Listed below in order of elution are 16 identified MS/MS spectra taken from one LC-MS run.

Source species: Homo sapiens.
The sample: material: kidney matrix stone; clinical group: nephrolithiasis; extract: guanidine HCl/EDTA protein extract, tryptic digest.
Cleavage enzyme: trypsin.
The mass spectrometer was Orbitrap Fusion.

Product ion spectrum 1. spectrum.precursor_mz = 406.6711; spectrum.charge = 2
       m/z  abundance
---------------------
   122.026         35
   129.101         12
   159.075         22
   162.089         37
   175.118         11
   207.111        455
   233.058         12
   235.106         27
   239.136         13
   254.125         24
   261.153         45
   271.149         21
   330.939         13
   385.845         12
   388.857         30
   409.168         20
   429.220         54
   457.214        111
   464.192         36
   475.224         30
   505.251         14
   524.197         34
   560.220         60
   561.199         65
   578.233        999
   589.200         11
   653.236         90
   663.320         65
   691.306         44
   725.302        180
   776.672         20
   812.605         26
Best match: SFGGQC[+58.0055]R (confidence 90%)
From protein: Complement component C7 (C7, P10643); Residues: 160-166
Peak assignments:
175.12	y1
207.11	a2
235.11	b2
464.19	y3
578.23	y5
725.30	y6

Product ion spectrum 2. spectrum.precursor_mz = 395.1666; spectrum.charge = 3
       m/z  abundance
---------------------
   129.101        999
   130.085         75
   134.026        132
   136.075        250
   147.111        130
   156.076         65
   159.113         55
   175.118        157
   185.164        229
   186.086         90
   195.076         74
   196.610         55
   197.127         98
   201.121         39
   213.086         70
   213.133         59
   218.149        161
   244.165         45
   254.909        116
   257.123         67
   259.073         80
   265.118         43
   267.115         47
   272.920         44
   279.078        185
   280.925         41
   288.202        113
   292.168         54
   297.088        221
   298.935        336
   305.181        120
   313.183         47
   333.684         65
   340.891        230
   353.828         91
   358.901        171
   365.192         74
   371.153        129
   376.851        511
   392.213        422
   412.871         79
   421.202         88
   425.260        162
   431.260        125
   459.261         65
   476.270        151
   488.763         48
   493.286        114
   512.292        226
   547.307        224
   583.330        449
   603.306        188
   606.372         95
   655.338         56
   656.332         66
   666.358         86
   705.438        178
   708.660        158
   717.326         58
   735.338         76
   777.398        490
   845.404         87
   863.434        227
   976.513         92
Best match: C[+58.0055]YEM[+15.9949]ASHLR (confidence 90%)
From protein: Profilin-1 (PFN1, P07737); Residues: 128-136
Peak assignments:
134.03	a1
136.08	imm. Y
175.12	y1
213.13	y3++
288.20	y2
292.17	y5++
297.09	a2
421.20	y7-H2O++
425.26	y3
512.29	y4
583.33	y5

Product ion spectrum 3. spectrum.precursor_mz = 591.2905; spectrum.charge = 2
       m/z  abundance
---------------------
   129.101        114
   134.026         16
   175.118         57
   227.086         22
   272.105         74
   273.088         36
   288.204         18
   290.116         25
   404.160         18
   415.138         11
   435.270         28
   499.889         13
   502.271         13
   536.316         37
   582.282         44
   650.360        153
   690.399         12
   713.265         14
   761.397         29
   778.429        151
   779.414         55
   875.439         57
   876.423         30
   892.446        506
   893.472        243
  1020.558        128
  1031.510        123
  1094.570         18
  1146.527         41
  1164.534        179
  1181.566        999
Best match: C[+58.0055]KNQNTFLR (confidence 90%)
From protein: Eosinophil cationic protein (RNASE3, P12724); Residues: 64-72
Peak assignments:
134.03	a1
175.12	y1
272.11	b2-H2O
273.09	b2-NH3
288.20	y2
290.12	b2
404.16	b3
435.27	y3
502.27	y8-NH3++
536.32	y4
582.28	p-H2O++
650.36	y5
761.40	y6-NH3
778.43	y6
875.44	y7-NH3
892.45	y7
1020.56	y8
1181.57	p

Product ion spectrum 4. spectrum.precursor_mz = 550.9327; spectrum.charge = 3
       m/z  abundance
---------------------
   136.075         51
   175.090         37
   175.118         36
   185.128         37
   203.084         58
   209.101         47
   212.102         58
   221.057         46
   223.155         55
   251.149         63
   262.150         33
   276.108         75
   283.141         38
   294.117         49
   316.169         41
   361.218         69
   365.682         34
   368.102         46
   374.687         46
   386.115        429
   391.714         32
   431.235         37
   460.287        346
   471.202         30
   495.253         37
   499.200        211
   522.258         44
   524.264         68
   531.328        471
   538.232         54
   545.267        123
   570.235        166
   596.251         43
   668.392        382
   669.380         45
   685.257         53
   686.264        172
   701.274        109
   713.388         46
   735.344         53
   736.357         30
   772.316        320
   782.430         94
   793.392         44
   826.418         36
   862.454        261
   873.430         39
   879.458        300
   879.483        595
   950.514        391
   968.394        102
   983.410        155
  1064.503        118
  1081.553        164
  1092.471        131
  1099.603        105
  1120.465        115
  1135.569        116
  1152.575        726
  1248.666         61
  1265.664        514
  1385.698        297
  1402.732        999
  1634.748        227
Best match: SC[+58.0055]HLAMAPNHAVVSR (confidence 90%)
From protein: Lactotransferrin (LTF, P02788); Residues: 607-621
Peak assignments:
175.09	internal-AM-CO
175.12	y1
185.13	internal-LA
203.08	internal-AM
209.10	internal-HA
212.10	internal-PN
221.06	a2
223.16	internal-HL-CO
251.15	internal-HL
262.15	y2
283.14	internal-APN
316.17	internal-LAM
361.22	y3
368.10	b3-H2O
386.12	b3
391.71	y7++
431.24	y8-H2O++
460.29	y4
471.20	a4
499.20	b4
531.33	y5
545.27	p-NH3+++
570.24	b5
596.25	b11++
668.39	y6
701.27	b6
772.32	b7
782.43	y7
862.45	y8-NH3
879.48	y8
950.51	y9
983.41	b9
1081.55	y10
1092.47	a10
1120.47	b10
1135.57	y11-NH3
1152.58	y11
1248.67	y12-NH3
1265.66	y12
1385.70	y13-NH3
1402.73	y13

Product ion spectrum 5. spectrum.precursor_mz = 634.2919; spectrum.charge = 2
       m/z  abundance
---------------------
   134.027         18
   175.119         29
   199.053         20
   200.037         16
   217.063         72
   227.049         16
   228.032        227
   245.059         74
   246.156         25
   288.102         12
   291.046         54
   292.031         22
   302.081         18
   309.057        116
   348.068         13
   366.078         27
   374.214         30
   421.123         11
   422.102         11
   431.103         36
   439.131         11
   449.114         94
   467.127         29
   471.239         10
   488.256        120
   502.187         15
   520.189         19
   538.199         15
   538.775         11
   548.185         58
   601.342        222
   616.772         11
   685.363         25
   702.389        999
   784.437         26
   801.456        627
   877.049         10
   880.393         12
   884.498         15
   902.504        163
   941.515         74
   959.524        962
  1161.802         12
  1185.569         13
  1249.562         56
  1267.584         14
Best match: C[+58.0055]M[+15.9949]GTVTLNQAR (confidence 90%)
From protein: Cathelicidin antimicrobial peptide (CAMP, P49913); Residues: 108-118
Peak assignments:
134.03	a1
175.12	y1
245.06	b2-CH4SO
246.16	y2
291.05	b2-H2O
302.08	b3-CH4SO
309.06	b2
348.07	b3-H2O
366.08	b3
374.21	y3
439.13	a4
449.11	b4-H2O
467.13	b4
488.26	y4
548.19	b5-H2O
601.34	y5
685.36	y6-NH3
702.39	y6
784.44	y7-NH3
801.46	y7
884.50	y8-H2O
902.50	y8
941.52	y9-H2O
959.52	y9

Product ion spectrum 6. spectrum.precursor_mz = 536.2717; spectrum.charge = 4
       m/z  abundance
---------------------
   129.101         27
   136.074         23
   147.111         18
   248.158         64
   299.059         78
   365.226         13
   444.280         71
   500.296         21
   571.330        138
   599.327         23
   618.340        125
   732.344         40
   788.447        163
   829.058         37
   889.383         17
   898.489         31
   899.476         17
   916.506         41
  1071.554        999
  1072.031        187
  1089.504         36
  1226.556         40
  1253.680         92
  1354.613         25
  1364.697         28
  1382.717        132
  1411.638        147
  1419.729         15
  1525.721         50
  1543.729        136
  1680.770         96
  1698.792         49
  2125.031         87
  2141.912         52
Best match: HKVYAC[+58.0055]EVTHQGLSSPVTK (confidence 90%)
Peak assignments:
129.10	y1-H2O
136.07	imm. Y
147.11	y1
248.16	y2
365.23	b3
444.28	y4
571.33	a5
599.33	b5
618.34	y6
788.45	y8
889.38	b7
898.49	y9-H2O
899.48	y9-NH3
916.51	y9
1089.50	b9
1226.56	b10
1253.68	y12
1354.61	b11
1364.70	y13-H2O
1382.72	y13
1411.64	b12
1525.72	y14-H2O
1543.73	y14
1680.77	b15-H2O
1698.79	b15

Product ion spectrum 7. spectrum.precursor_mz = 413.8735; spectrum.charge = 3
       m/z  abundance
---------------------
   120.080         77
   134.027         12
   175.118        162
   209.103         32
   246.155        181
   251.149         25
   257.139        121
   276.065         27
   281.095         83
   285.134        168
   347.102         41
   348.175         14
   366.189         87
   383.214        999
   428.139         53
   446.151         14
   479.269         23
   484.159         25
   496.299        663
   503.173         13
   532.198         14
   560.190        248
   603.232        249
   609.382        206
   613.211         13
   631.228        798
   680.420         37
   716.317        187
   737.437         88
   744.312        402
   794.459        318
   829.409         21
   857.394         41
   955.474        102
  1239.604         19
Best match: HFC[+58.0055]GGALIHAR (confidence 90%)
From protein: Azurocidin (AZU1, P20160); Residues: 50-60
Peak assignments:
120.08	imm. F
175.12	y1
209.10	internal-HA
246.16	y2
251.15	internal-IH
257.14	a2
276.07	internal-C[+58.0055]GG
285.13	b2
347.10	internal-C[+58.0055]GGA
366.19	y3-NH3
383.21	y3
428.14	b3-H2O
446.15	b3
479.27	y4-NH3
496.30	y4
503.17	b4
532.20	a5
560.19	b5
603.23	a6
609.38	y5
631.23	b6
680.42	y6
716.32	a7
737.44	y7
744.31	b7
794.46	y8
857.39	b8
955.47	y9
1239.60	p

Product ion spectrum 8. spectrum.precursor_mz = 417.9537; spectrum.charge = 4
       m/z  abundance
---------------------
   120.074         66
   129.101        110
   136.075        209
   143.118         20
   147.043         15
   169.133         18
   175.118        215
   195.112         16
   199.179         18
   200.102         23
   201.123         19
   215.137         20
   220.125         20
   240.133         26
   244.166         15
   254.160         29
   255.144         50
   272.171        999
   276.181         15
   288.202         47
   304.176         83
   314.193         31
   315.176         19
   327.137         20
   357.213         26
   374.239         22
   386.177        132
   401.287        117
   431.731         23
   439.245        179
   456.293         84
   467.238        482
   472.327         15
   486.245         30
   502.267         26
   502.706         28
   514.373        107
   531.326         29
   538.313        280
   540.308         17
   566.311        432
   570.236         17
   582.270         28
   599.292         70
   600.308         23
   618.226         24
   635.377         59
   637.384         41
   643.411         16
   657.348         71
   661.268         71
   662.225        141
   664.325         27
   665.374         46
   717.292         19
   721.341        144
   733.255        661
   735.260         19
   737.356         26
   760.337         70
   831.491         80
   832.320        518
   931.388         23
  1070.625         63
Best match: RFYVVAC[+58.0055]DNRDPR (confidence 90%)
From protein: Eosinophil cationic protein (RNASE3, P12724); Residues: 132-144
Peak assignments:
136.08	imm. Y
175.12	y1
254.16	y2-H2O
255.14	y2-NH3
272.17	y2
276.18	a2
304.18	b2
386.18	internal-DNR
439.25	a3
467.24	b3
538.31	a4
566.31	b4
637.38	a5
665.37	b5

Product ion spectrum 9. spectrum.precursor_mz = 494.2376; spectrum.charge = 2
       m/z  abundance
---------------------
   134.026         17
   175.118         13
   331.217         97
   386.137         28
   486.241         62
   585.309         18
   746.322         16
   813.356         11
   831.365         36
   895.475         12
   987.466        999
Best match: [-17.0265]-QIC[+58.0055]VGDRR (confidence 90%)
From protein: Cathepsin G (CTSG, P08311); Residues: 184-191
Peak assignments:
175.12	y1
331.22	y2
386.14	b3
486.24	y4-NH3
585.31	y5-NH3
746.32	y6-NH3
813.36	b7
987.47	p

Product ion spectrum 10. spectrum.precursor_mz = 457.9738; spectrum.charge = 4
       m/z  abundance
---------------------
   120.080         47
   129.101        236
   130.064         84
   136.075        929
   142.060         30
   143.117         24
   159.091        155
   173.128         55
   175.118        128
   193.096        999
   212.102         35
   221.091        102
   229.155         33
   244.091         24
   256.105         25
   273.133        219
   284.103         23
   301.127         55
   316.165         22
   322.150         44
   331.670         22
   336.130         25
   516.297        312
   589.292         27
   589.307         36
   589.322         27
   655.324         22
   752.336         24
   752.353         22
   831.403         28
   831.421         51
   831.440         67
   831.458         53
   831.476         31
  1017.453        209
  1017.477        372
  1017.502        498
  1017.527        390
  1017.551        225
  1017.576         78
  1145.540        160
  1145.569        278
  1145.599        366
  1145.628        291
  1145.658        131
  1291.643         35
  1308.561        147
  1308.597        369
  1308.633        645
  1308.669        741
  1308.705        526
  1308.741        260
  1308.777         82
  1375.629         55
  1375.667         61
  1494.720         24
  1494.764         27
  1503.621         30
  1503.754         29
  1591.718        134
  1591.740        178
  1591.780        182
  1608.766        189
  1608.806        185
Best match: GYNWYKGETVDANRR (confidence 99%)
Elemental formula: C80H117N25O25; Theoretical neutral mass: 1827.8652 Da; Precursor error: +0.5 ppm; Bond coverage: 8 of 14; From protein: Cell adhesion molecule CEACAM8 (CEACAM8, P31997); Residues: 64-78; Stretches of unproven order: G1-Y2, N3-W4, G7-E8, T9-V10, A12-R14
Peak assignments:
136.08	imm. Y
159.09	imm. W
175.12	y1
193.10	a2
221.09	b2
273.13	internal-NW-CO
301.13	internal-NW
316.17	y5++
516.30	y4
831.44	y7
1017.50	y9
1145.60	y10
1291.64	y11-NH3
1308.67	y11

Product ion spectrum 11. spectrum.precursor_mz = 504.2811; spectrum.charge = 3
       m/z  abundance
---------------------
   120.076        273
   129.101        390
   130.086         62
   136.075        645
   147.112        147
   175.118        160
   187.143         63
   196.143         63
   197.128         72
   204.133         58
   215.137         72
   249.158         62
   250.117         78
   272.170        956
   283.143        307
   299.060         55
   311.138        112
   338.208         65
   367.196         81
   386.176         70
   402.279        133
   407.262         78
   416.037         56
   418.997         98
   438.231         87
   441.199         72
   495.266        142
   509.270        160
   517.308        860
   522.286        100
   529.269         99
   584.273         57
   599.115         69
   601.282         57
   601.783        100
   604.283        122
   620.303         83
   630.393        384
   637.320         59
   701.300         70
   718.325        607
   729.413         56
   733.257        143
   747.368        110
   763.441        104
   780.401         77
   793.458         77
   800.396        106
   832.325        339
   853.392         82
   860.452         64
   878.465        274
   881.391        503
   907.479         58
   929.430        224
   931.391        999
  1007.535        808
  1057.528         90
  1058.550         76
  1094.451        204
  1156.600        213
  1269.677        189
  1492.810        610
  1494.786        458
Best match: QLIVKEYQAAYGK (confidence 99%)
Elemental formula: C70H111N17O20; Theoretical neutral mass: 1509.8191 Da; Precursor error: +1.5 ppm; Bond coverage: 11 of 12; From protein: Annexin A3 (ANXA3, P12429); Residues: 54-66; Stretches of unproven order: Q1-L2
Peak assignments:
129.10	y1-H2O
130.09	y1-NH3
136.08	imm. Y
147.11	y1
204.13	y2
338.21	b3-NH3
367.20	y3
438.23	y4
509.27	y5
529.27	y9++
620.30	y6-NH3
637.32	y6
800.40	y7
929.43	y8
1057.53	y9
1156.60	y10
1269.68	y11

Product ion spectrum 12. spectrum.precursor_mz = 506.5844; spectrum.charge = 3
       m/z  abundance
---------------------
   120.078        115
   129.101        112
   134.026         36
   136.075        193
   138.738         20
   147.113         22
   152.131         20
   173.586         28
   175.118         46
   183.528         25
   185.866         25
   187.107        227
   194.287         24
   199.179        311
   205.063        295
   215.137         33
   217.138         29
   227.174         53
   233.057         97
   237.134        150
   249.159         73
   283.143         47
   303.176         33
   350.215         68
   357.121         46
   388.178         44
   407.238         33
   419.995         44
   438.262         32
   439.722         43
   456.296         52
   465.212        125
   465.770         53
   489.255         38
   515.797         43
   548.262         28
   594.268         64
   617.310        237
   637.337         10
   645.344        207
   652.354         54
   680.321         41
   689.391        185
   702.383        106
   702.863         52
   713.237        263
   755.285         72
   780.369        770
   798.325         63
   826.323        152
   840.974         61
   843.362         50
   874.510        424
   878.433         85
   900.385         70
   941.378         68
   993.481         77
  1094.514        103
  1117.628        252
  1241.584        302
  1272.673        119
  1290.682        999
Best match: IYFTDSSSKWQR (confidence 90%)
Elemental formula: C69H100N18O21; Theoretical neutral mass: 1516.7310 Da; Precursor error: +0.2 ppm; Bond coverage: 7 of 11; From protein: Adipocyte plasma membrane-associated protein (APMAP, Q9HDC9); Residues: 212-223; Stretches of unproven order: I1-Y2, S6-K9
Peak assignments:
136.08	imm. Y
175.12	y1
249.16	a2
303.18	y2
439.72	y7++
489.26	y3
878.43	y7
993.48	y8
1094.51	y9
1241.58	y10

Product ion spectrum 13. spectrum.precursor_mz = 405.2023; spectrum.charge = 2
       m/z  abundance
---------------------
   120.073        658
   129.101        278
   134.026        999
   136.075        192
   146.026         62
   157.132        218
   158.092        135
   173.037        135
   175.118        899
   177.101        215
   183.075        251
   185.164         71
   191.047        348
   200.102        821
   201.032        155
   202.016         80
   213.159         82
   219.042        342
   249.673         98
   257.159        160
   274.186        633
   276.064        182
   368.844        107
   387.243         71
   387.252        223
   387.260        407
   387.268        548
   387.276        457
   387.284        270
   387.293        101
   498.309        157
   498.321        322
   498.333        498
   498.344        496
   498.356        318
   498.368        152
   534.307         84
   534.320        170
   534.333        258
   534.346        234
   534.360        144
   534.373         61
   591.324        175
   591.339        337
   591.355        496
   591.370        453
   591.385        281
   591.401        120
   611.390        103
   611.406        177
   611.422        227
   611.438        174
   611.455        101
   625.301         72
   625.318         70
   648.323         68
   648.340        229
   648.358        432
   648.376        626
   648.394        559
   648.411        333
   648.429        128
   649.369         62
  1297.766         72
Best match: C[+58.0055]GGFLVR (confidence 90%)
From protein: Cathepsin G (CTSG, P08311); Residues: 49-55
Peak assignments:
134.03	a1
158.09	y1-NH3
175.12	y1
191.05	a2
201.03	b2-H2O
219.04	b2
257.16	y2-NH3
274.19	y2
276.06	b3
387.27	y3
534.35	y4
591.36	y5
648.38	y6

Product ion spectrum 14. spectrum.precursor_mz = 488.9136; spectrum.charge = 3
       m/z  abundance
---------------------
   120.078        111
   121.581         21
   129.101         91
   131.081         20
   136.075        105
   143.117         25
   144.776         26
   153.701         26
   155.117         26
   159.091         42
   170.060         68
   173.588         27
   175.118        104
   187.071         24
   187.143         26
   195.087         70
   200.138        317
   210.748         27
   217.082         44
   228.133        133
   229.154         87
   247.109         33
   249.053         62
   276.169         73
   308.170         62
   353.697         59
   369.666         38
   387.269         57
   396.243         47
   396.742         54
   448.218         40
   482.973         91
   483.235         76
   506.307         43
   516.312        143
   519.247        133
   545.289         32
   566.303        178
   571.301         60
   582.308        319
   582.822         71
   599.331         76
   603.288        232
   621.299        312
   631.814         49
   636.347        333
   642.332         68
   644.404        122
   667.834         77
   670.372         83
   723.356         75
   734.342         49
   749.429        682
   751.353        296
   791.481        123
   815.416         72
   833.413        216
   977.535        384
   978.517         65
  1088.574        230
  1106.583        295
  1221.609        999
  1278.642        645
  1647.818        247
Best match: SARIPC[+58.0055]FLAGDTR (confidence 90%)
Peak assignments:
120.08	imm. F
131.08	a2
175.12	y1
276.17	y2
448.22	y4
483.24	p-NH3+++
519.25	y5
833.41	b7

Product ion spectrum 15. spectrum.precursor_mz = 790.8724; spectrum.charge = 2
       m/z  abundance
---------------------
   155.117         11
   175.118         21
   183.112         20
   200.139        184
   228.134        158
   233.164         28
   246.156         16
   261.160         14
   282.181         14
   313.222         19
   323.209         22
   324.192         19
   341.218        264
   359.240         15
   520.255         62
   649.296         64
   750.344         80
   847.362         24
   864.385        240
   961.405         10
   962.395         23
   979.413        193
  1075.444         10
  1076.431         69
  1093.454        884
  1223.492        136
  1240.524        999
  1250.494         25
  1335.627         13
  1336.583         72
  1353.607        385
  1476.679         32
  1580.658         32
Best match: NLLFNDNTEC[+58.0055]LAR (confidence 90%)
From protein: Lactotransferrin (LTF, P02788); Residues: 659-671
Peak assignments:
175.12	y1
200.14	a2
228.13	b2
233.16	internal-LF-CO
246.16	y2
261.16	internal-LF
313.22	a3
323.21	b3-H2O
324.19	b3-NH3
341.22	b3
359.24	y3
520.26	y4
649.30	y5
750.34	y6
847.36	y7-NH3
864.39	y7
961.41	y8-H2O
962.40	y8-NH3
979.41	y8
1075.44	y9-H2O
1076.43	y9-NH3
1093.45	y9
1223.49	y10-NH3
1240.52	y10
1336.58	y11-NH3
1353.61	y11

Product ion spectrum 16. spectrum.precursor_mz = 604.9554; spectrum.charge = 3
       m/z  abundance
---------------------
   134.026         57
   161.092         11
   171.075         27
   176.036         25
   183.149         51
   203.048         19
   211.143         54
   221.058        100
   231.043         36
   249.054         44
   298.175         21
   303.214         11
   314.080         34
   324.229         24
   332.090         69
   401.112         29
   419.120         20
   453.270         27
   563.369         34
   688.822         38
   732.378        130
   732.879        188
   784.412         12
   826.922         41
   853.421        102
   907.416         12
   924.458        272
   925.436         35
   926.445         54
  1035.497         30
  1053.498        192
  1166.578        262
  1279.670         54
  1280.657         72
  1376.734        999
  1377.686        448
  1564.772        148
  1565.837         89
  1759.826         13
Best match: C[+58.0055]STSPLLEAC[+58.0055]EFLRK (confidence 90%)
From protein: Lactotransferrin (LTF, P02788); Residues: 696-710
Peak assignments:
134.03	a1
183.15	internal-PL-CO
211.14	internal-PL
221.06	a2
231.04	b2-H2O
249.05	b2
298.18	internal-SPL
303.21	y2
324.23	internal-PLL
332.09	b3-H2O
419.12	b4-H2O
453.27	internal-PLLE
563.37	y4
732.38	y12++
732.88	y12++ isotope
853.42	y6
924.46	y7
1035.50	y8-H2O
1053.50	y8
1166.58	y9
1279.67	y10
1376.73	y11